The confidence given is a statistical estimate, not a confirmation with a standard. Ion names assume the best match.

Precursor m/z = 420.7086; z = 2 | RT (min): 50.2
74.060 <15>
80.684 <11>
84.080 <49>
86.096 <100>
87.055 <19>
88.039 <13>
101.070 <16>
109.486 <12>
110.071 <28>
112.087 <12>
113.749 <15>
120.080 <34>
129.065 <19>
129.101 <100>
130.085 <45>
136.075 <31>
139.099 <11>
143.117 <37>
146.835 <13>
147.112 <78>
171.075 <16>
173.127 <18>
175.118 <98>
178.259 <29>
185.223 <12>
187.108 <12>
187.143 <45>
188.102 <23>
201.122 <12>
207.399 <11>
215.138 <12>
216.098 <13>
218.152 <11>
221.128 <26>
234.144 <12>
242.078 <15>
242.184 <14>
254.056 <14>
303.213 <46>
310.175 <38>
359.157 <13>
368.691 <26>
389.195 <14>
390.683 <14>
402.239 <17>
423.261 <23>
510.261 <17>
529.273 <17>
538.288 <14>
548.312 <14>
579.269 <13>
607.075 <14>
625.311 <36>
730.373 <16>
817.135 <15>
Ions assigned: y1 at 147.112, y2 at 310.175, y3 at 423.261, y4 at 538.288, y5 at 625.311, b2 at 216.098, y1-H2O at 129.101, y1-NH3 at 130.085, a1 at 87.055, a2 at 188.102, Imm-T at 74.060, Imm-K-NH3 at 84.080, Imm-L/I at 86.096, Imm-D at 88.039, Imm-Y at 136.075
Proposed peptide: NTSDLYK
Estimated confidence: strong, 95%
Modified residues: none
Formula: C36H57N9O14
Error: +0.2 ppm
Residues whose order the peaks leave open: N1-T2

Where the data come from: Sample conditions: organism: Saccharomyces cerevisiae. Digest: trypsin. How were the ions fragmented? By HCD.